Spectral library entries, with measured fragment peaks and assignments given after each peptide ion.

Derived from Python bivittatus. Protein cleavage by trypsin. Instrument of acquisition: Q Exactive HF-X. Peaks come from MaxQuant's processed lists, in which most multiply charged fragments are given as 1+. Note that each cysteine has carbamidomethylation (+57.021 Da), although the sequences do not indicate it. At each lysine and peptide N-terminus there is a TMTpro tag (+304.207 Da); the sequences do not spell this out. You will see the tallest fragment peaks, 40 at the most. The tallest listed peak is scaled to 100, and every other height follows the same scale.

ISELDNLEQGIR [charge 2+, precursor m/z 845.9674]
110.0716   10
120.0810   6
136.0757   10
175.1189   20 y1
230.1701   14
233.1803   6
305.2143   17 whole tag
323.2250   12
390.3036   11 a1
418.2985   21 b1
420.2413   5
451.3200   16
473.2831   13 y4
533.3258   11
614.3254   9
634.3731   5 b3
696.3893   17
747.4196   19
767.4261   10
829.4529   36 y7
837.4832   4
862.4849   10 b5
881.4682   8
976.5267   6 b6
978.4843   4
995.5103   11
1057.5636   7 y9
1094.5793   6
1176.5619   4
1263.5962   8
1273.6385   18 y11
1376.6796   6
1461.7664   5
1512.7721   6
1515.7858   8
1518.7908   5
1529.7922   51
1534.8085   85
1562.7990   5
1690.9302   100 precursor
Reliability: very strong, 99%

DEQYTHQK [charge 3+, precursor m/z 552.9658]
110.0719   100 immonium H
112.0875   7
136.0760   36 immonium Y
175.1193   20
230.1705   15
233.1807   7
239.1144   6 internal TH
305.2150   21 whole tag
323.2256   37
388.2885   14
420.2422   23 b1
451.3209   51 y1
485.2834   8
539.7611   7 b6^2
549.2846   18 b2
562.3521   19 y2-NH3
563.3015   6
566.3118   10
579.3795   43 y2
613.3430   9
649.3463   7 a3
677.3438   53 b3
716.4376   44 y3
748.3759   12
748.8785   19
751.3860   9
812.4112   7 a4
817.4865   12 y4
840.4077   26 b4
905.4177   7
918.4884   8
923.4438   21 b5-H2O
941.4546   24 b5
948.5350   9
1104.5406   10
1104.6527   16
1227.6324   11
1334.6077   9
1395.7256   9
1479.7274   7
Reliability: very strong, 99%

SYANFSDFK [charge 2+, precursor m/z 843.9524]
110.0717   18
120.0811   8 immonium F
136.0758   9 immonium Y
175.1191   13
209.7070   7
230.1703   40
232.1768   12
233.1803   20
305.2145   40 whole tag
323.2250   26
388.2888   18
392.2466   21 b1
420.2421   6
451.3203   67 y1
480.7474   7
507.2726   7
555.3102   14 b2
580.3604   6
598.3885   41 y2
626.3476   17 b3
677.4160   14
713.4142   9 y3
740.3902   24 b4
800.4490   13 y4
887.4584   16 b5
947.5165   12 y5
974.4880   8 b6
1058.5186   12
1061.5555   10 y6
1089.5176   35 b7
1132.5908   8 y7
1236.5840   8 b8
1295.6583   7 y8
1382.6812   7
1508.7329   10
1511.7480   8
1525.7578   53
1530.7708   76
1668.8683   10
1686.8887   100 precursor
Reliability: very strong, 99%

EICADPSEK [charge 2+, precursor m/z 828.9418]
175.1190   4
179.1698   3
230.1703   11
233.1803   9
305.2144   9 whole tag
388.2879   3
406.2623   4 a1
433.2730   11
434.2571   28 b1
451.3201   19 y1
519.3466   3 a2
547.3414   12 b2
580.3630   5 y2
601.3632   4
603.3112   6 y8-H2O^2
609.3298   4
667.3968   3 y3
679.3773   3 a3
707.3717   10 b3
746.4369   3 y4-H2O
764.4478   90 y4
778.4095   8 b4
782.4421   4
879.4740   3 y5
880.4789   3 y5+i
893.4360   30 b5
894.4385   44
951.5143   3
1110.5393   9 y7
1207.5656   5
1224.6292   7
1353.6667   3
1425.7063   3
1478.7189   4
1483.7399   5
1496.7401   41
1501.7554   36
1593.8383   3
1639.8629   4
1657.8719   100
Reliability: very strong, 99%

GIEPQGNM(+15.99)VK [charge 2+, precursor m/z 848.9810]
175.1189   15
230.1702   12
233.1802   10
305.2143   11 whole tag
362.2357   12 b1
447.3250   9 a2
451.3201   27 y1
475.3199   15 b2
550.3885   7 y2
576.3680   7 a3
604.3307   6
604.3628   47 b3
633.4255   6 y3-CH4SO
804.4908   9 y5-CH4SO
829.4738   7 b5
979.4535   4
1000.5381   9 b7
1029.6013   35 y7-CH4SO
1084.5809   5
1093.5985   3 y7
1094.4805   7
1094.5996   16
1128.6324   4
1159.6469   5
1183.6470   6
1401.7856   5
1455.7991   7
1459.8105   8
1472.8212   40
1476.8345   43
1522.7939   6
1536.8184   20
1541.8331   19
1615.9385   10
1633.8375   8
1633.9578   100
1661.9254   6
1679.7881   7
1679.9258   6
1697.9515   44
Reliability: very strong, 99%

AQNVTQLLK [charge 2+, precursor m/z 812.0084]
230.1702   4
233.1802   1
305.2144   2 whole tag
323.2249   2
376.2514   4 b1
451.3199   9 y1
504.3101   2 b2
564.4043   4 y2
618.3531   2 b3
677.4880   3 y3
717.4216   4 b4
803.0049   1 precursor-H2O^2
805.5470   2 y4
818.4699   2 b5
906.5947   5 y5
946.5284   3 b6
1005.6616   1 y6
1059.6123   4 b7
1119.7081   1 y7
1172.6963   4 b8
1247.7646   2 y8
1318.8043   1
1393.8486   1
1444.8518   1
1449.8750   1
1461.8730   9
1466.8885   18
1558.8984   3
1605.9840   6
1623.0085   100 precursor
Reliability: very strong, 99%